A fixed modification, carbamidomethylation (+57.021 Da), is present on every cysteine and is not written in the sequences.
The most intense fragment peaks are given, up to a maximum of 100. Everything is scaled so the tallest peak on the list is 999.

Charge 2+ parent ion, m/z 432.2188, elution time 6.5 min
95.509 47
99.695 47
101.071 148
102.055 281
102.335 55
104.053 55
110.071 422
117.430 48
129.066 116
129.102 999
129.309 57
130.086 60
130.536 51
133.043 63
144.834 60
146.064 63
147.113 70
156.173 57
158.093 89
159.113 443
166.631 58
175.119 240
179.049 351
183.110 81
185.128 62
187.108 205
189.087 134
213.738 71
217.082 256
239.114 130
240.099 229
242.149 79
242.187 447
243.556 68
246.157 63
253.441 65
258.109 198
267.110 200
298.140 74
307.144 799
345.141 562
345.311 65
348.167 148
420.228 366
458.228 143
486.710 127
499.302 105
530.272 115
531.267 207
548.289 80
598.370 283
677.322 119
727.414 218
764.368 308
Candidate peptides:
* VSEQLKC: high, 99%
Mods: only the fixed ones
Monoisotopic mass: 862.4219 Da
Mass error: +1.4 ppm
Backbone bonds with an ion: 6 of 6
Protein match: Bromodomain-containing protein 4 (BRD4, O60885)
Position in protein: 350-356
Species: Homo sapiens
Precursor neutral mass: 862.423 Da
Cleavage: one end was not made by the enzyme
Identified fragments:
179.049: y1+ +C
307.144: y2+ +K
420.228: y3+ +L
548.289: y4+ +Q
677.322: y5+ +E
764.368: y6+ +S
187.108: b2+ +VS
530.272: y4-H2O+
531.267: y4-NH3+
298.140: b3-H2O+
159.113: a2+
345.141: SEQ internal
458.228: SEQL internal
101.071: imm. Q
102.055: imm. E
133.043: imm. C(cam)

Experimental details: The sample material stems from Homo sapiens. Experimental condition: strain: HEK293T; material: Myc-BRD4 immunoprecipitate gel band; genotype: overexpression of Myc-BRD4. Proteins were subjected to digestion with trypsin. Acquisition: HCD on Orbitrap Fusion Lumos.